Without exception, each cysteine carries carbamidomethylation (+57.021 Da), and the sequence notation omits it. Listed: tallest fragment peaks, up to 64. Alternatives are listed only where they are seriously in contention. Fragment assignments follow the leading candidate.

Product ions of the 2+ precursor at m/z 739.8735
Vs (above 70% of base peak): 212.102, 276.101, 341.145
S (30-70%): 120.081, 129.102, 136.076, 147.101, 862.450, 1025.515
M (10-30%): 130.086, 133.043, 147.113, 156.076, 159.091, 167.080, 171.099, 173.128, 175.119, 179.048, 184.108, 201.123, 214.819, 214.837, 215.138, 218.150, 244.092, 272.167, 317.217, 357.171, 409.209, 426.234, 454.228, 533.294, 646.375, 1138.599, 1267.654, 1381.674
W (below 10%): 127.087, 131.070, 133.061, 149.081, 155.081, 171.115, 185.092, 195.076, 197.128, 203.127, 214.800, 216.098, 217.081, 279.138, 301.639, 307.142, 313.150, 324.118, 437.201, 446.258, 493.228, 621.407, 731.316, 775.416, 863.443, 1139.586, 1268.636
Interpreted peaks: 129.102: y1-18; 130.086: y1-17; 136.076: immonium Y; 147.113: y1; 184.108: a2; 195.076: b2-17; 201.123: y2-17; 212.102: b2; 216.098: internal NE-28; 217.081: internal SE; 218.150: y2; 244.092: internal NE; 313.150: a3; 317.217: y3; 324.118: b3-17; 341.145: b3; 426.234: a4; 437.201: b4-17; 446.258: y4; 454.228: b4; 493.228: internal EIYS; 533.294: y5; 646.375: y6; 775.416: y7; 862.450: y8; 1025.515: y9; 1138.599: y10; 1267.654: y11; 1381.674: y12
Proposed peptide: PNEIYSEISEVAK
Posterior probability: 99%
Alternative assignments: none in contention
Mods: none
Theoretical neutral mass: 1477.7300 Da
Precursor mass error: +1.6 ppm
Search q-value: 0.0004
Observed mass: 1477.732 Da
Termini: one end was not made by the enzyme
Stretches of unproven order: none

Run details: Digestion: trypsin. Instrument: Q Exactive HF, HCD.